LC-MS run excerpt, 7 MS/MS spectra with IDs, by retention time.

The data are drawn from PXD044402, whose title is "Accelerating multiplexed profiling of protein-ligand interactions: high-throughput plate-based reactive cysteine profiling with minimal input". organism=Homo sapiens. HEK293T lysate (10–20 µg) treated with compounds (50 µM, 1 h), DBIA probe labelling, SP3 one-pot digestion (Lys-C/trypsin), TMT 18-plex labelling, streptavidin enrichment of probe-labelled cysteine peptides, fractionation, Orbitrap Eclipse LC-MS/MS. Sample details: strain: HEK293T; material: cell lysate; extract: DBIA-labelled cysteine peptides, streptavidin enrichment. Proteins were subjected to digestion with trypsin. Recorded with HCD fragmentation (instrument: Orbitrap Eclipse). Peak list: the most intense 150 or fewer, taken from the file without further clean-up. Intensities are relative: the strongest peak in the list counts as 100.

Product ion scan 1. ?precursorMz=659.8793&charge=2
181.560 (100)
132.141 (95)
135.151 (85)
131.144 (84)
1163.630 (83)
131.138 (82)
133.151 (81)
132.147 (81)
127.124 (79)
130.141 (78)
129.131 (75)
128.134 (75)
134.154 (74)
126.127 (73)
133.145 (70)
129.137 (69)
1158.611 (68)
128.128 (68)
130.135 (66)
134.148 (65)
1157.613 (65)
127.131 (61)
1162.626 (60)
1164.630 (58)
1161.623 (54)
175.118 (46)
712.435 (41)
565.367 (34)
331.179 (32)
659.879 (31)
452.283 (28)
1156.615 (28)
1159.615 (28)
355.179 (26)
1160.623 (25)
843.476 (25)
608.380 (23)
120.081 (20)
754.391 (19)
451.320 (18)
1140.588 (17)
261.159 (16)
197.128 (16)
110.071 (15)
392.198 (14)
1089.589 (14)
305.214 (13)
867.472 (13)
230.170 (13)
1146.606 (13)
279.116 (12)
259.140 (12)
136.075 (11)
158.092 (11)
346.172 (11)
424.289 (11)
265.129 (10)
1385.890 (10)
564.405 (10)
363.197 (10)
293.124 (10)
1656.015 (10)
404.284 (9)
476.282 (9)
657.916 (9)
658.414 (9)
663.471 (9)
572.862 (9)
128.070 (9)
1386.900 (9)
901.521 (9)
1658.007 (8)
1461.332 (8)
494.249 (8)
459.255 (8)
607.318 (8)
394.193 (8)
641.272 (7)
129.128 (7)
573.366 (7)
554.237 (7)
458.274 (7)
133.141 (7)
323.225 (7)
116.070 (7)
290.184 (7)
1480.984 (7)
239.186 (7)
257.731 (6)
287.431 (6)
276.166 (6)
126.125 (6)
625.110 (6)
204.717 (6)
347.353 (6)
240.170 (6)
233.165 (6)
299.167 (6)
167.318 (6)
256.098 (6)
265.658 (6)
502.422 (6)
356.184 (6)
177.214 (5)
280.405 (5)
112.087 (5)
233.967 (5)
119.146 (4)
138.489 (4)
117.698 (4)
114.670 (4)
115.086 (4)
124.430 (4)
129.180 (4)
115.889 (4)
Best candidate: (+304.21)-FIFMLSTR (0.99)
Formula: C56[13C]7H100N12[15N]2O14S; Monoisotopic mass: 1317.7440 Da; Backbone bonds with an ion: 7 of 7; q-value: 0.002; Protein: SWI/SNF-related matrix-associated actin-dependent regulator of chromatin subfamily A member 1 (SMARCA1, P28370); Residues: 556-563; Protein's organism: Homo sapiens; Precursor neutral mass: 1317.744 Da; Residues whose order the peaks leave open: none
Fragment matches: 175.12 = y1 | 276.17 = y2 | 363.20 = y3 | 476.28 = y4 | 607.32 = y5 | 754.39 = y6 | 867.47 = y7 | 452.28 = b1 | 565.37 = b2 | 712.44 = b3 | 843.48 = b4 | 158.09 = y1-NH3 | 259.14 = y2-NH3 | 346.17 = y3-NH3 | 458.27 = y4-H2O | 459.26 = y4-NH3 | 424.29 = a1 | 659.88 = parent++ | 392.20 = int(IFM) | 112.09 = R-NH3 immonium | 120.08 = F immonium | 305.21 = cleaved tag | 126.13 = reporter ion | 126.13 = reporter ion | 127.12 = reporter ion | 127.13 = reporter ion | 128.13 = reporter ion | 128.13 = reporter ion | 129.13 = reporter ion | 129.13 = reporter ion | 129.14 = reporter ion | 130.14 = reporter ion | 130.14 = reporter ion | 131.14 = reporter ion | 131.14 = reporter ion | 132.14 = reporter ion | 132.15 = reporter ion | 133.14 = reporter ion | 133.15 = reporter ion | 133.15 = reporter ion | 134.15 = reporter ion | 134.15 = reporter ion | 135.15 = reporter ion

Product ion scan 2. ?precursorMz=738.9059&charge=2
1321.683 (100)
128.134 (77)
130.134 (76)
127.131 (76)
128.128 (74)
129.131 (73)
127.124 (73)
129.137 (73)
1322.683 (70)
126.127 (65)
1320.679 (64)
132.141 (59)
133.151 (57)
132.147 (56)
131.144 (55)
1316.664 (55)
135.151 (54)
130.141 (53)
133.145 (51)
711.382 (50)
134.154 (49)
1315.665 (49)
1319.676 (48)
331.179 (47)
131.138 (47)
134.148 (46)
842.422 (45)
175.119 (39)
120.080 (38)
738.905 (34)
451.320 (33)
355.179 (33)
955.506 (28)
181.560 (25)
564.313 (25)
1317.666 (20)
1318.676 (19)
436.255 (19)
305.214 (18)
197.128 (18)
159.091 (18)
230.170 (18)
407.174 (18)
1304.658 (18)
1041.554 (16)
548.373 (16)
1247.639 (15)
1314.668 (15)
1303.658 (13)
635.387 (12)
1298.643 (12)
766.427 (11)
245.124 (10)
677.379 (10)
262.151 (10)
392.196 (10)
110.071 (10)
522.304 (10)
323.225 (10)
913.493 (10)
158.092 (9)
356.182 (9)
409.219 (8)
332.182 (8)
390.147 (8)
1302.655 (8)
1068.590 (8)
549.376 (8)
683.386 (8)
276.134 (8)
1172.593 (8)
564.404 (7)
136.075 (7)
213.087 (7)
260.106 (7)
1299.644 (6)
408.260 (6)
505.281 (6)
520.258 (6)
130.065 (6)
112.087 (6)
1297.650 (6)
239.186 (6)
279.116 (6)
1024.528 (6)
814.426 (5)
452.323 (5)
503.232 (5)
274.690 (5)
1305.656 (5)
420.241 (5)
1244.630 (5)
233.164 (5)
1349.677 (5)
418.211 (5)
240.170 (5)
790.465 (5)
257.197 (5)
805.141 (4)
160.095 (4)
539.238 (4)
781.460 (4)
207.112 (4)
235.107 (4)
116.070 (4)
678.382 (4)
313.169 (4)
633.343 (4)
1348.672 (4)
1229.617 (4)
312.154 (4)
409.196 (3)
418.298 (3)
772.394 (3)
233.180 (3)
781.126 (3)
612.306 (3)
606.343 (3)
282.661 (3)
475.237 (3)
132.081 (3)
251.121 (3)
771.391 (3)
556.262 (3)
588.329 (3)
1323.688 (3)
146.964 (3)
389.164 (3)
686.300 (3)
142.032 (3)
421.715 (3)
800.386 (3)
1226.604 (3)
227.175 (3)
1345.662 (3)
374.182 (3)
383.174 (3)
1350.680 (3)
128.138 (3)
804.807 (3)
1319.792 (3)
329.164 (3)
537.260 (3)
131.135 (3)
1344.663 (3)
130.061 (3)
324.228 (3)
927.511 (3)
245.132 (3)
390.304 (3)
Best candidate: (+304.21)-MQFMLLFSR (0.99)
Formula: C62[13C]7H110N14[15N]2O15S2; Monoisotopic mass: 1475.7954 Da; Backbone bonds with an ion: 8 of 8; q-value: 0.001; Protein: AP-1 complex subunit sigma-2 (AP1S2, P56377); Residues: 1-9; Protein's organism: Homo sapiens; Precursor neutral mass: 1475.797 Da; Residues whose order the peaks leave open: none
Fragment matches: 175.12 = y1 | 262.15 = y2 | 409.22 = y3 | 522.30 = y4 | 635.39 = y5 | 766.43 = y6 | 913.49 = y7 | 1041.55 = y8 | 436.26 = b1 | 564.31 = b2 | 711.38 = b3 | 842.42 = b4 | 955.51 = b5 | 1068.59 = b6 | 158.09 = y1-NH3 | 245.12 = y2-NH3 | 392.20 = y3-NH3 | 505.28 = y4-NH3 | 1024.53 = y8-NH3 | 408.26 = a1 | 683.39 = a3 | 814.43 = a4 | 927.51 = a5 | 738.91 = parent++ | 407.17 = int(QFM) | 520.26 = int(QFML) | 112.09 = R-NH3 immonium | 120.08 = F immonium | 305.21 = cleaved tag | 126.13 = reporter ion | 127.12 = reporter ion | 127.13 = reporter ion | 128.13 = reporter ion | 128.13 = reporter ion | 128.14 = reporter ion | 129.13 = reporter ion | 129.14 = reporter ion | 130.13 = reporter ion | 130.14 = reporter ion | 131.14 = reporter ion | 131.14 = reporter ion | 131.14 = reporter ion | 132.14 = reporter ion | 132.15 = reporter ion | 133.15 = reporter ion | 133.15 = reporter ion | 134.15 = reporter ion | 134.15 = reporter ion | 135.15 = reporter ion

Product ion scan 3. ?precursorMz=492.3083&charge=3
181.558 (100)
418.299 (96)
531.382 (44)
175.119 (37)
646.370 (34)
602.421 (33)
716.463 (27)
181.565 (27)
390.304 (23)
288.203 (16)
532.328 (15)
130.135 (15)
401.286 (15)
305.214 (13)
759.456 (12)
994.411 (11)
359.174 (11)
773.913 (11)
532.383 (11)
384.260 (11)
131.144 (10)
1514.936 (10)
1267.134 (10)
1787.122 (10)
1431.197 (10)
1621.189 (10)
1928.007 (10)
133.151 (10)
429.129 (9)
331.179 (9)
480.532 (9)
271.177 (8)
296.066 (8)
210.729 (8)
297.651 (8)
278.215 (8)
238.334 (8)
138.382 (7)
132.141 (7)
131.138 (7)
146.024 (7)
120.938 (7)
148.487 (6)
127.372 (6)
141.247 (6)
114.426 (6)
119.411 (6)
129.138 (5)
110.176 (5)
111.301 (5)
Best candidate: (+304.21)-LIANLNMLLR (0.99)
Formula: C60[13C]7H120N16[15N]2O16S; Monoisotopic mass: 1473.9026 Da; Backbone bonds with an ion: 9 of 9; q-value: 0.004; Protein: Symplekin (SYMPK, Q92797); Residues: 110-119; Protein's organism: Homo sapiens; Precursor neutral mass: 1473.903 Da; Residues whose order the peaks leave open: none
Fragment matches: 175.12 = y1 | 288.20 = y2 | 401.29 = y3 | 532.33 = y4 | 646.37 = y5 | 759.46 = y6 | 418.30 = b1 | 531.38 = b2 | 602.42 = b3 | 716.46 = b4 | 271.18 = y2-NH3 | 384.26 = y3-NH3 | 390.30 = a1 | 359.17 = int(LNM) | 305.21 = cleaved tag | 129.14 = reporter ion | 130.14 = reporter ion | 131.14 = reporter ion | 131.14 = reporter ion | 132.14 = reporter ion | 133.15 = reporter ion | 532.38 = b2 iso1

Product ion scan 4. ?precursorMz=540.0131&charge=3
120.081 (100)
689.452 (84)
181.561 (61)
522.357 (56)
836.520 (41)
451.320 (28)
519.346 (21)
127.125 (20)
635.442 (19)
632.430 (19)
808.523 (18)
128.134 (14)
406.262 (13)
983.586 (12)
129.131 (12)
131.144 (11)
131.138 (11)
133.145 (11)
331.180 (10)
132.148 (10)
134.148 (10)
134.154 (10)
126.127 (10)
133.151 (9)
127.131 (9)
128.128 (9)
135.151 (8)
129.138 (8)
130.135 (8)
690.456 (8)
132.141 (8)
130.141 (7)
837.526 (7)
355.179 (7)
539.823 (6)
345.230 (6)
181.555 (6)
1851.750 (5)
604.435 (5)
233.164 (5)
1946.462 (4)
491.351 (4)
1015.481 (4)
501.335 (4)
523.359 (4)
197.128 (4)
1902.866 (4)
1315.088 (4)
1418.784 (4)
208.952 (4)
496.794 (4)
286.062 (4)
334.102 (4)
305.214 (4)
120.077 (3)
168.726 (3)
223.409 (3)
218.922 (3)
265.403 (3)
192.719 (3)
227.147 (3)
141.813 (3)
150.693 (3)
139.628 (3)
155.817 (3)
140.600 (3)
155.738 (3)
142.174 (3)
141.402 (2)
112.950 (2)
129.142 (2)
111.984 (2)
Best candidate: (+304.21)-TLLGFFLAK(+304.21) (0.99)
Formula: C67[13C]14H130N12[15N]4O17; Monoisotopic mass: 1617.0151 Da; Backbone bonds with an ion: 8 of 8; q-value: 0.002; Protein: DNA polymerase alpha catalytic subunit (POLA1, P09884); Residues: 617-625; Protein's organism: Homo sapiens; Precursor neutral mass: 1617.017 Da; Residues whose order the peaks leave open: none
Fragment matches: 451.32 = y1 | 522.36 = y2 | 635.44 = y3 | 406.26 = b1 | 519.35 = b2 | 632.43 = b3 | 689.45 = b4 | 836.52 = b5 | 983.59 = b6 | 501.34 = b2-H2O | 491.35 = a2 | 604.44 = a3 | 808.52 = a5 | 120.08 = F immonium | 305.21 = cleaved tag | 126.13 = reporter ion | 127.13 = reporter ion | 127.13 = reporter ion | 128.13 = reporter ion | 128.13 = reporter ion | 129.13 = reporter ion | 129.14 = reporter ion | 129.14 = reporter ion | 130.14 = reporter ion | 130.14 = reporter ion | 131.14 = reporter ion | 131.14 = reporter ion | 132.14 = reporter ion | 132.15 = reporter ion | 133.15 = reporter ion | 133.15 = reporter ion | 134.15 = reporter ion | 134.15 = reporter ion | 135.15 = reporter ion | 523.36 = y2 iso1 | 690.46 = b4 iso1 | 837.53 = b5 iso1

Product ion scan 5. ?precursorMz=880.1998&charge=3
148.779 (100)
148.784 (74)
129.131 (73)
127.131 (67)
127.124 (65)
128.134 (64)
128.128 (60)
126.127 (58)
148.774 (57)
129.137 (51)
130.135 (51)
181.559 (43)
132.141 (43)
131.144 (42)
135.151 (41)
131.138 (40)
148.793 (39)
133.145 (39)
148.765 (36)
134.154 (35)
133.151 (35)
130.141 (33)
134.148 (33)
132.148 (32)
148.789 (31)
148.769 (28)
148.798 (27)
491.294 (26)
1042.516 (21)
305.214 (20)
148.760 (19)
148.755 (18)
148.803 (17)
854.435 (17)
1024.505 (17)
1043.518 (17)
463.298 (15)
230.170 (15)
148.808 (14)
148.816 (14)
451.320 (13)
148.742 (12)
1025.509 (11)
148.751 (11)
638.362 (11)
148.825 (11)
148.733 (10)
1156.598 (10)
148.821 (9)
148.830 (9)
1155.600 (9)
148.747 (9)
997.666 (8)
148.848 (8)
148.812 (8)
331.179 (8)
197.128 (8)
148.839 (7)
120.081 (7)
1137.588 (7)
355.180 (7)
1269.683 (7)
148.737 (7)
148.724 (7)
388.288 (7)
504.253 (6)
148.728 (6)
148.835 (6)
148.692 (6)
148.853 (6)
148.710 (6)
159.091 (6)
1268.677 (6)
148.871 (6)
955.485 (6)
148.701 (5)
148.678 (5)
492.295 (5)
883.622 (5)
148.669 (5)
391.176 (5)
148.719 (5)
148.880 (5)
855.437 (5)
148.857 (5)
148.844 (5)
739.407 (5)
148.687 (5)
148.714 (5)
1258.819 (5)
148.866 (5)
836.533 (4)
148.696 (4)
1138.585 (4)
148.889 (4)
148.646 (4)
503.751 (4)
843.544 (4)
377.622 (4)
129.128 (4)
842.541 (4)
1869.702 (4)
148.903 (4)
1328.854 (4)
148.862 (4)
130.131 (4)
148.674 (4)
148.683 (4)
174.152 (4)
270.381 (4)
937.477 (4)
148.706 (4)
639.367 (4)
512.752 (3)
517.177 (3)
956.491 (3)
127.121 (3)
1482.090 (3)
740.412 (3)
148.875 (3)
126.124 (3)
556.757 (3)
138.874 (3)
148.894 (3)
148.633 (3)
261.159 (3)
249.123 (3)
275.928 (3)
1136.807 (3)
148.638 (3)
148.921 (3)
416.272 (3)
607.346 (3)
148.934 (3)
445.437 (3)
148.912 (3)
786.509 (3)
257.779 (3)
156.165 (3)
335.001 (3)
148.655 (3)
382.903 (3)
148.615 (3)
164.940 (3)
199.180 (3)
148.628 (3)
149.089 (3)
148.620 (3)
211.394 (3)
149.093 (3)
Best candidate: (+304.21)-WFTDTSIILFLNK(+304.21)K(+304.21) (0.99)
Formula: C108[13C]21H203N21[15N]6O30; Monoisotopic mass: 2637.5716 Da; Backbone bonds with an ion: 11 of 13; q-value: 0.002; Precursor neutral mass: 2637.578 Da; Residues whose order the peaks leave open: L9-L11
Fragment matches: 451.32 = y1 | 883.62 = y2 | 997.67 = y3 | 491.29 = b1 | 638.36 = b2 | 739.41 = b3 | 854.44 = b4 | 955.49 = b5 | 1042.52 = b6 | 1155.60 = b7 | 1268.68 = b8 | 937.48 = b5-H2O | 1024.51 = b6-H2O | 1137.59 = b7-H2O | 463.30 = a1 | 120.08 = F immonium | 159.09 = W immonium | 305.21 = cleaved tag | 126.12 = reporter ion | 126.13 = reporter ion | 127.12 = reporter ion | 127.12 = reporter ion | 127.13 = reporter ion | 128.13 = reporter ion | 128.13 = reporter ion | 129.13 = reporter ion | 129.13 = reporter ion | 129.14 = reporter ion | 130.13 = reporter ion | 130.14 = reporter ion | 130.14 = reporter ion | 131.14 = reporter ion | 131.14 = reporter ion | 132.14 = reporter ion | 132.15 = reporter ion | 133.15 = reporter ion | 133.15 = reporter ion | 134.15 = reporter ion | 134.15 = reporter ion | 135.15 = reporter ion | 492.30 = b1 iso1 | 639.37 = b2 iso1 | 740.41 = b3 iso1 | 855.44 = b4 iso1 | 956.49 = b5 iso1 | 1025.51 = b6-H2O iso1 | 1043.52 = b6 iso1 | 1138.59 = b7-H2O iso1 | 1156.60 = b7 iso1 | 1269.68 = b8 iso1

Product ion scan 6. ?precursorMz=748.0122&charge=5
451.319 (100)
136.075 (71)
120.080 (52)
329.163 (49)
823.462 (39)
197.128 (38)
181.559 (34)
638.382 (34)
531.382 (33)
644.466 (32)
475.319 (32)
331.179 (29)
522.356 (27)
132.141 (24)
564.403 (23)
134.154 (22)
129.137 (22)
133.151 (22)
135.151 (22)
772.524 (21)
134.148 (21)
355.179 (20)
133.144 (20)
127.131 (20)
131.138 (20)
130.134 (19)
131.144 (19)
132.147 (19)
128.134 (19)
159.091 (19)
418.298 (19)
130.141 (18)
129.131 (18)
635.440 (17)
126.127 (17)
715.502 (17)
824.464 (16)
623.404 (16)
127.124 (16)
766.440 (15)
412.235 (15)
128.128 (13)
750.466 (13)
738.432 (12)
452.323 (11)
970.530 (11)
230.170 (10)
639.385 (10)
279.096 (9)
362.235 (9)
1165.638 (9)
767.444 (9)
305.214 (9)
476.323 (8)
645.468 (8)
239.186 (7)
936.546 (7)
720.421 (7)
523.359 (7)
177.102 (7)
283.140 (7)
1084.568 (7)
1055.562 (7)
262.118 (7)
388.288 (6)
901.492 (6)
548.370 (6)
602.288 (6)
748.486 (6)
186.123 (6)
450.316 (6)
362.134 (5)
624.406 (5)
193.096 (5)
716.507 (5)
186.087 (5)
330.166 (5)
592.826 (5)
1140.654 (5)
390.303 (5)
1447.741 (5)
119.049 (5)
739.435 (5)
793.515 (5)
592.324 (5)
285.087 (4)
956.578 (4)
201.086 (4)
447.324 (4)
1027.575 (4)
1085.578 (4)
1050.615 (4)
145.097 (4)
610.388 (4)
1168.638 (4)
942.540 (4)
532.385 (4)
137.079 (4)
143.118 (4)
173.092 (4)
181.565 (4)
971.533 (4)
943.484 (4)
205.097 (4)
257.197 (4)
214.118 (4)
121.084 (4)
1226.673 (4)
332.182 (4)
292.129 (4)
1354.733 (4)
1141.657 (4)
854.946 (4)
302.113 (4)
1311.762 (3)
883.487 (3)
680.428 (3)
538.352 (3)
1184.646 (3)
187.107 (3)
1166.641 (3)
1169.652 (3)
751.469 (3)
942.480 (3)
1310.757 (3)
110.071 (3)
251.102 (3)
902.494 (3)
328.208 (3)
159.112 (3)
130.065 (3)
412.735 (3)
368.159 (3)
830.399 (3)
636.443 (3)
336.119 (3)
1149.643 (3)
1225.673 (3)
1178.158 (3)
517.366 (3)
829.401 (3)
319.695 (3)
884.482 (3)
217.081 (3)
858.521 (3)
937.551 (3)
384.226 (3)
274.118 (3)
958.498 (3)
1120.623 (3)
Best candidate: (+304.21)-GLYQGFNVSVQGIIIYRAAYFGIYDTAK(+304.21) (0.90)
Formula: C164[13C]14H269N37[15N]4O46; Monoisotopic mass: 3735.0321 Da; Backbone bonds with an ion: 13 of 27; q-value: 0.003; Protein: ADP/ATP translocase 2 (SLC25A5, P05141); Residues: 172-199; Protein's organism: Homo sapiens; Precursor neutral mass: 3735.025 Da; Residues whose order the peaks leave open: V8-A19, Y20-I23
Fragment matches: 451.32 = y1 | 522.36 = y2 | 623.40 = y3 | 738.43 = y4 | 901.49 = y5 | 362.24 = b1 | 475.32 = b2 | 638.38 = b3 | 766.44 = b4 | 823.46 = b5 | 970.53 = b6 | 1084.57 = b7 | 1178.16 = b19++ | 720.42 = y4-H2O | 883.49 = y5-H2O | 1165.64 = b8-H2O | 447.32 = a2 | 610.39 = a3 | 942.54 = a6 | 145.10 = int(TA-CO) | 159.11 = int(VS-CO) | 173.09 = int(TA) | 177.10 = int(GF-CO) | 186.09 = int(QG) | 186.12 = int(NV-CO) | 187.11 = int(VS) | 205.10 = int(GF) | 214.12 = int(NV) | 217.08 = int(DT) | 251.10 = int(YD-CO) | 262.12 = int(FN) | 279.10 = int(YD) | 292.13 = int(YQ) | 368.16 = int(YFG) | 120.08 = F immonium | 136.08 = Y immonium | 305.21 = cleaved tag | 126.13 = reporter ion | 127.12 = reporter ion | 127.13 = reporter ion | 128.13 = reporter ion | 128.13 = reporter ion | 129.13 = reporter ion | 129.14 = reporter ion | 130.13 = reporter ion | 130.14 = reporter ion | 131.14 = reporter ion | 131.14 = reporter ion | 132.14 = reporter ion | 132.15 = reporter ion | 133.14 = reporter ion | 133.15 = reporter ion | 134.15 = reporter ion | 134.15 = reporter ion | 135.15 = reporter ion | 121.08 = F immonium iso1 | 137.08 = Y immonium iso1 | 452.32 = y1 iso1 | 476.32 = b2 iso1 | 523.36 = y2 iso1 | 624.41 = y3 iso1 | 639.39 = b3 iso1 | 739.44 = y4 iso1 | 767.44 = b4 iso1 | 824.46 = b5 iso1 | 902.49 = y5 iso1 | 971.53 = b6 iso1 | 1085.58 = b7 iso1 | 1166.64 = b8-H2O iso1

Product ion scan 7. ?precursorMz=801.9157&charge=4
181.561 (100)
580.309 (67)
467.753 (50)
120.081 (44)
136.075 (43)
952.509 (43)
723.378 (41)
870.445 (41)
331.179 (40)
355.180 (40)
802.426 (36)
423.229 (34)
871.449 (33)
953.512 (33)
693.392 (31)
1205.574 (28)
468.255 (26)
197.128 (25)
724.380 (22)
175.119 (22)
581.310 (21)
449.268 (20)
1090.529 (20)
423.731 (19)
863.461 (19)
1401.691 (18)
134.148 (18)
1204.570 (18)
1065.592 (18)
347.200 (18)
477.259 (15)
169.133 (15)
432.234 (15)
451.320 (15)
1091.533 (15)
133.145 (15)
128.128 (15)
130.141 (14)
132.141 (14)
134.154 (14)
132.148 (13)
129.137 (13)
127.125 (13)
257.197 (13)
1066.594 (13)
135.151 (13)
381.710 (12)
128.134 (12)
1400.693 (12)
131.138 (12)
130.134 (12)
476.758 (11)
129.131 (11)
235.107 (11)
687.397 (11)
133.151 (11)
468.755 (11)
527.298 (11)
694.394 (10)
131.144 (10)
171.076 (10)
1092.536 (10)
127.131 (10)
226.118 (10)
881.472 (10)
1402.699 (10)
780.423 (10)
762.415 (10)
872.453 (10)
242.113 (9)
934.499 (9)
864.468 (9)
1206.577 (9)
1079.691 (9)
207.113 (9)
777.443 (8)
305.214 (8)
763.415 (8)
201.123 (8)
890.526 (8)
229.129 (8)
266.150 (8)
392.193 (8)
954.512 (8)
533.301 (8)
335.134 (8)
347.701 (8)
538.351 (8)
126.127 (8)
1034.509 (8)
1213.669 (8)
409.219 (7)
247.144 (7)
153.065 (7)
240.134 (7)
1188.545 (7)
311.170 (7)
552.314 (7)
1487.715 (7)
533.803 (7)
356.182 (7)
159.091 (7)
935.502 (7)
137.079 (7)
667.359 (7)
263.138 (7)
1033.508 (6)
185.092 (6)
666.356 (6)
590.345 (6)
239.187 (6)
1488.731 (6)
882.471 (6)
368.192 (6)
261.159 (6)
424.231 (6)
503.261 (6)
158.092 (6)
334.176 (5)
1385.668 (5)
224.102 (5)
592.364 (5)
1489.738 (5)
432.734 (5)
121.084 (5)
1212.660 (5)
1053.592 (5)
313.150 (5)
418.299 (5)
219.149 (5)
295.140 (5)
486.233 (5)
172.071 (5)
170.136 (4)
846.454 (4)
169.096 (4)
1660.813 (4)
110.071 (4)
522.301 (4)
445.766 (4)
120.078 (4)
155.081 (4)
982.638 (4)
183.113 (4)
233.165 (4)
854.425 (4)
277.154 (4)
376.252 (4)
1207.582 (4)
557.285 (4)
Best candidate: (+304.21)-GSMLSTAIFVYAATSPVNGYFGGSLYAR (0.99)
Formula: C141[13C]7H223N33[15N]2O42S; Monoisotopic mass: 3203.6286 Da; Backbone bonds with an ion: 19 of 27; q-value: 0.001; Protein: Transmembrane 9 superfamily member 3 (TM9SF3, Q9HD45); Residues: 322-349; Protein's organism: Homo sapiens; Precursor neutral mass: 3203.634 Da; Residues whose order the peaks leave open: G1-S2, V10-T14, P16-V17, G23-S24, Y26-A27
Fragment matches: 175.12 = y1 | 409.22 = y3 | 522.30 = y4 | 666.36 = y6 | 723.38 = y7 | 870.45 = y8 | 1033.51 = y9 | 1090.53 = y10 | 1204.57 = y11 | 1400.69 = y13 | 1487.72 = y14 | 449.27 = b2 | 580.31 = b3 | 693.39 = b4 | 780.42 = b5 | 881.47 = b6 | 952.51 = b7 | 1065.59 = b8 | 1212.66 = b9 | 158.09 = y1-NH3 | 229.13 = y2-NH3 | 392.19 = y3-NH3 | 762.42 = b5-H2O | 863.46 = b6-H2O | 934.50 = b7-H2O | 552.31 = a3 | 169.13 = int(PV-CO) | 172.07 = int(NG) | 183.11 = int(LS-H2O) | 185.09 = int(SP) | 197.13 = int(PV) | 201.12 = int(LS) | 207.11 = int(YA-CO) | 219.15 = int(FV-CO) | 233.17 = int(IF-CO) | 235.11 = int(YA) | 247.14 = int(FV) | 261.16 = int(IF) | 263.14 = int(VY) | 277.15 = int(LY) | 311.17 = int(PVN) | 334.18 = int(VYA) | 335.13 = int(NGY) | 368.19 = int(PVNG) | 120.08 = F immonium | 136.08 = Y immonium | 305.21 = cleaved tag | 126.13 = reporter ion | 127.13 = reporter ion | 127.13 = reporter ion | 128.13 = reporter ion | 128.13 = reporter ion | 129.13 = reporter ion | 129.14 = reporter ion | 130.13 = reporter ion | 130.14 = reporter ion | 131.14 = reporter ion | 131.14 = reporter ion | 132.14 = reporter ion | 132.15 = reporter ion | 133.15 = reporter ion | 133.15 = reporter ion | 134.15 = reporter ion | 134.15 = reporter ion | 135.15 = reporter ion | 121.08 = F immonium iso1 | 137.08 = Y immonium iso1 | 170.14 = int(PV-CO) iso1 | 581.31 = b3 iso1 | 694.39 = b4 iso1 | 724.38 = y7 iso1 | 763.42 = b5-H2O iso1 | 864.47 = b6-H2O iso1 | 871.45 = y8 iso1 | 872.45 = y8 iso2 | 882.47 = b6 iso1 | 935.50 = b7-H2O iso1 | 953.51 = b7 iso1 | 954.51 = b7 iso2 | 1034.51 = y9 iso1 | 1066.59 = b8 iso1 | 1091.53 = y10 iso1 | 1092.54 = y10 iso2 | 1401.69 = y13 iso1 | 1402.70 = y13 iso2 | 1488.73 = y14 iso1 | 1489.74 = y14 iso2